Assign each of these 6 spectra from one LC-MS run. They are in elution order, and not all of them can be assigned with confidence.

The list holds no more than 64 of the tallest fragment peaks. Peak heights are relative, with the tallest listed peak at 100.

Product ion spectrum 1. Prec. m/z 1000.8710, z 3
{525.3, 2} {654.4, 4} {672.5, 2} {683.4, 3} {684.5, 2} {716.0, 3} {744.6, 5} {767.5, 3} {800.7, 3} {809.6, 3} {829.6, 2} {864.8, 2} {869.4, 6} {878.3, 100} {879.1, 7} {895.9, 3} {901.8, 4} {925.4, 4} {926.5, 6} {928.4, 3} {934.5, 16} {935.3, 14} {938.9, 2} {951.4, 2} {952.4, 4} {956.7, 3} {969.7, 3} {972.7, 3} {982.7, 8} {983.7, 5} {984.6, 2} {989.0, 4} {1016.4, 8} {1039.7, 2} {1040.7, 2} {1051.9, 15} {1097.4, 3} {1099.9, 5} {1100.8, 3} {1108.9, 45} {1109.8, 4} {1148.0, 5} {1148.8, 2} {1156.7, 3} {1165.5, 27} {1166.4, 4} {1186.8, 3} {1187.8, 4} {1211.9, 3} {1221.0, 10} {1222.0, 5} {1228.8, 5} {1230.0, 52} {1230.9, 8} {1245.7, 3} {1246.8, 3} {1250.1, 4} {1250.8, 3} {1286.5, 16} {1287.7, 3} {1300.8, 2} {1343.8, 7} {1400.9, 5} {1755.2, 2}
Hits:
#1 LSNNIEINAYIPGIGHN(deam)LQEHSVVLVR (tentative)
#2 LSNNIEINAYIPGIGHNLQ(deam)EHSVVLVR (speculative)
#3 LSNNIEIN(deam)AYIPGIGHNLQEHSVVLVR (speculative)
Positional isomers that this scan does not fully resolve.
Assigned peaks for the first candidate:
| m/z | ion |
|---|---|
| 672.5 | y(6) |
| 809.6 | y(7) |
| 878.3 | y(16)++ |
| 934.5 | y(25)+++ |
| 951.4 | b(9)-H2O |
| 969.7 | b(9) |
| 1016.4 | y(18)++ |
| 1051.9 | y(19)++ |
| 1108.9 | y(20)++ |
| 1165.5 | b(21)++ or y(21)++ |
| 1221.0 | y(22)-H2O++ |
| 1230.0 | y(22)++ |
| 1245.7 | b(11) |
| 1286.5 | y(23)++ |
| 1343.8 | y(24)++ |
| 1400.9 | y(25)++ |

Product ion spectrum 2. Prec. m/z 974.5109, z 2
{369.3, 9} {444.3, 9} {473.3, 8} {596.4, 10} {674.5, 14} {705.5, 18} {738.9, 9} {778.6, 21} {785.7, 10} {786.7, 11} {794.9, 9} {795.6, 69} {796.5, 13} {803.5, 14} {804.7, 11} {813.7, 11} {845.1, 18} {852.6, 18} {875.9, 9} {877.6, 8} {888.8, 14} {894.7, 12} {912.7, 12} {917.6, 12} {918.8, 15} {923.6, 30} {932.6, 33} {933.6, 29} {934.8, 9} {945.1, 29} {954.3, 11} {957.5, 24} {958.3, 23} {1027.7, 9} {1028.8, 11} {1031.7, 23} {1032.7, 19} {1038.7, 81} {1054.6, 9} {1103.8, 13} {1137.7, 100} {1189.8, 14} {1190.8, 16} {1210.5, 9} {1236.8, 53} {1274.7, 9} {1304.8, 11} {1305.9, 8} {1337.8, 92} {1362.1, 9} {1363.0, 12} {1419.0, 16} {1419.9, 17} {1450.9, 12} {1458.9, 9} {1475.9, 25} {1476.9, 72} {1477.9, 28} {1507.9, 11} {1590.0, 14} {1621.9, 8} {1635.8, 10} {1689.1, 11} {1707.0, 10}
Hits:
#1 LFVIGGGDSAVEEGTFLTK(+8) (good)
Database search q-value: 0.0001 | From protein: Thioredoxin reductase (trxB, P66010) | Taxon: Staphylococcus aureus | Order taken from the database: L1-I4, S9-A10, G14-F16, L17-K19
Assigned peaks:
| m/z | ion |
|---|---|
| 369.3 | y(3) |
| 473.3 | b(4) |
| 674.5 | y(6) |
| 803.5 | y(7) |
| 917.6 | b(10) |
| 932.6 | y(8) |
| 1031.7 | y(9) |
| 1032.7 | y(9) isotope |
| 1189.8 | y(11) |
| 1274.7 | b(13) |
| 1304.8 | y(12) |
| 1305.9 | y(12) isotope |
| 1419.0 | y(14) |
| 1419.9 | y(14) isotope |
| 1475.9 | y(15) |

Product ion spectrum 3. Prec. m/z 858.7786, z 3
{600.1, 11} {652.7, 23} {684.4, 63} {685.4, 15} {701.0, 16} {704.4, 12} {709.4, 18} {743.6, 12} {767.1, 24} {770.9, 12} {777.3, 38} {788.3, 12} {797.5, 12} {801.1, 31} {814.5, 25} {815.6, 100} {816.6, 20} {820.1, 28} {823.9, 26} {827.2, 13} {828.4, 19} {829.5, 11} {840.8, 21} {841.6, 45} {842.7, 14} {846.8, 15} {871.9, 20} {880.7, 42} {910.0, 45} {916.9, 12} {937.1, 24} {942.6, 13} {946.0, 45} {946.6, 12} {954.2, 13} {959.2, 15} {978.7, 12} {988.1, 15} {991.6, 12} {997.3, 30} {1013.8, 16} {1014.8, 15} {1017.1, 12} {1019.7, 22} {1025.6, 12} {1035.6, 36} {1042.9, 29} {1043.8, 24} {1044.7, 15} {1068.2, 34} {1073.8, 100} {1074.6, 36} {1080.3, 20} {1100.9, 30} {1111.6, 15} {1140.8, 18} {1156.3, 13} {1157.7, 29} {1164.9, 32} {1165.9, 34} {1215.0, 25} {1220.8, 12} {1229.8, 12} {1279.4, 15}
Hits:
#1 SGRDALEVFEEAIN(deam)NIMPVLEVK (good)
#2 SGRDALEVFEEAINN(deam)IMPVLEVK (speculative)
Positional isomers that this scan does not fully resolve.
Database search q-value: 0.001 | From protein: Small ribosomal subunit protein uS7 (rpsG, A6QEJ8) | Taxon: Staphylococcus aureus | Order taken from the database: S1-D4, A5-L6, E7-V8, F9-I13, P18-L20
Assigned peaks for the first candidate:
| m/z | ion |
|---|---|
| 684.4 | y(6) |
| 685.4 | y(6) isotope |
| 709.4 | b(13)++ |
| 767.1 | b(14)++ |
| 797.5 | y(7)-H2O |
| 815.6 | y(7) |
| 816.6 | y(7) isotope |
| 823.9 | b(15)++ |
| 828.4 | b(8) |
| 829.5 | b(8) isotope |
| 880.7 | b(16)++ |
| 946.0 | b(17)++ |
| 988.1 | y(17)++ |
| 1025.6 | y(9)-NH3 |
| 1080.3 | y(19)++ |
| 1100.9 | b(20)++ |
| 1157.7 | y(10) |
| 1164.9 | b(21)++ |
| 1215.0 | b(22)++ |

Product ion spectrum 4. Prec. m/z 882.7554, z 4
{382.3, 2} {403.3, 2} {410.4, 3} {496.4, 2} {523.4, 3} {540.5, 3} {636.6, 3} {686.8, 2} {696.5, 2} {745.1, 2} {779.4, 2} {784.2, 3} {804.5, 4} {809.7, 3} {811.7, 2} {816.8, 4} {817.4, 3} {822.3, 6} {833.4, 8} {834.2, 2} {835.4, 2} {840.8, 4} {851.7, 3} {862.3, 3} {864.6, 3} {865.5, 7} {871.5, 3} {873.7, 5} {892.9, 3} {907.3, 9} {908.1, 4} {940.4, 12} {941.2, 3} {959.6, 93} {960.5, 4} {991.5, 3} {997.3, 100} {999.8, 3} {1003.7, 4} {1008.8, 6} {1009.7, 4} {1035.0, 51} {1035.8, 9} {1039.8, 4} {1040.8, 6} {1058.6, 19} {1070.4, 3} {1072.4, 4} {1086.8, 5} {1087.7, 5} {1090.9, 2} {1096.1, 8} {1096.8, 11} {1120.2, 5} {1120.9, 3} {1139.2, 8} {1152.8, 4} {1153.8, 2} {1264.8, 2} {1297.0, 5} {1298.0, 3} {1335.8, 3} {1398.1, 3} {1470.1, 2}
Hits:
#1 LGANAILGVSIAVAR(+10)AAADLLGQPLYK(+8)YLGGFNGK(+8) (good)
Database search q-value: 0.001 | From protein: Enolase (eno, A6QF85) | Taxon: Staphylococcus aureus | Order taken from the database: L1-A3, S10-K35
Assigned peaks:
| m/z | ion |
|---|---|
| 540.5 | b(6) |
| 907.3 | y(26)+++ |
| 940.4 | y(27)+++ |
| 959.6 | y(28)+++ |
| 997.3 | y(29)+++ |
| 1035.0 | y(30)+++ |
| 1058.6 | y(31)+++ |
| 1096.8 | y(32)+++ |

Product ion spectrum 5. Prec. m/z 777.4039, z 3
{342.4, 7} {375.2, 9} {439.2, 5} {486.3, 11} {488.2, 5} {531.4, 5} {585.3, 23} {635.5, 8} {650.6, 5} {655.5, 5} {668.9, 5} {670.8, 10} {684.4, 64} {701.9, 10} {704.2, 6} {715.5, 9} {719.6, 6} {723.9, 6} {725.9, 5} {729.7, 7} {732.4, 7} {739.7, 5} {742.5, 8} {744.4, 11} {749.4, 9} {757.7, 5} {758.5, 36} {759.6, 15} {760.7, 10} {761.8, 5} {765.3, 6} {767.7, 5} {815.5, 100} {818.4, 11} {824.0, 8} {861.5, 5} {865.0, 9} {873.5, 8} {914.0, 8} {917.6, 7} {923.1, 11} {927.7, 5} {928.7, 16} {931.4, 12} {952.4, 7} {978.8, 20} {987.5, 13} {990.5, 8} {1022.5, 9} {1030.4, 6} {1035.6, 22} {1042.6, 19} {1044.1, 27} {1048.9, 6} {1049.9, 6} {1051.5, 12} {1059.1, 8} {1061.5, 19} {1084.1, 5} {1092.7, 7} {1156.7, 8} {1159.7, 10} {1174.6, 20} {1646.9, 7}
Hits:
#1 (cam)-DALEVFEEAINNIMPVLEVK (fair)
Assigned peaks:
| m/z | ion |
|---|---|
| 375.2 | y(3) |
| 486.3 | b(4) |
| 488.2 | y(4) |
| 585.3 | b(5) |
| 635.5 | y(11)++ |
| 670.8 | y(12)++ |
| 684.4 | y(6) |
| 701.9 | b(12)++ |
| 732.4 | b(6) |
| 749.4 | b(13)-H2O++ |
| 758.5 | b(13)++ |
| 815.5 | y(7) |
| 824.0 | b(14)++ |
| 861.5 | b(7) |
| 873.5 | y(15)++ |
| 914.0 | y(16)-H2O++ |
| 923.1 | y(16)++ |
| 928.7 | y(8) |
| 978.8 | b(17)++ or y(17)-H2O++ |
| 987.5 | y(17)++ |
| 990.5 | b(8) |
| 1042.6 | y(9) |
| 1044.1 | y(18)++ |
| 1061.5 | b(9) |
| 1092.7 | b(19)++ |
| 1156.7 | y(10) |
| 1174.6 | b(10) |
| 1646.9 | b(14) |

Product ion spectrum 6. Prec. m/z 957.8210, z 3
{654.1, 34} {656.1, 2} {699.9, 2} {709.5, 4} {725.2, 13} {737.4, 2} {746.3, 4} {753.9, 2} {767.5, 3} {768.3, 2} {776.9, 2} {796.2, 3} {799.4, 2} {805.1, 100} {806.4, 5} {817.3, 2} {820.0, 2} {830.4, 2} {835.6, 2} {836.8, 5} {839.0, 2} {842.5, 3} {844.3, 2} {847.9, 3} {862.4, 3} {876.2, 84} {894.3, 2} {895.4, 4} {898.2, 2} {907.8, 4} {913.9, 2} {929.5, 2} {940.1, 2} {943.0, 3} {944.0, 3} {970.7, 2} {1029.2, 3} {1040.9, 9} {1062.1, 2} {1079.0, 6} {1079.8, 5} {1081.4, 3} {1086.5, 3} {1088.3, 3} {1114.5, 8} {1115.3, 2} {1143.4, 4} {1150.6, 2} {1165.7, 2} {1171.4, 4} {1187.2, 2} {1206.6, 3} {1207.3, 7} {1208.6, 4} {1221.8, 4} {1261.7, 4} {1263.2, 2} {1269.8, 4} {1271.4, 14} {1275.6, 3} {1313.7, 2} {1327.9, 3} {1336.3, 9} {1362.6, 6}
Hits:
#1 SLEEGQAVEFEVVEGDRGPQAANVVKL at M+1 (tentative)
#2 SLEEGQAVEFEVVEGDRGPQ(deam)AANVVKL (speculative)
#3 SLEEGQ(deam)AVEFEVVEGDRGPQAANVVKL (speculative)
Assigned peaks for the first candidate:
| m/z | ion |
|---|---|
| 654.1 | y(13)-H2O++ |
| 805.1 | y(23)+++ |
| 842.5 | y(8) |
| 1029.2 | y(19)++ |
| 1114.5 | b(21)++ or y(21)++ |
| 1206.6 | y(23)++ |
| 1271.4 | y(24)++ |

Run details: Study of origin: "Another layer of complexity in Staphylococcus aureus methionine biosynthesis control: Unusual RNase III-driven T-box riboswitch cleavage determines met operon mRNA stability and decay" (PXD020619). organism=Staphylococcus aureus subsp. aureus str. Newman. Protease: trypsin. Fragmented using CID. Fragment m/z values are accurate only to about 0.5.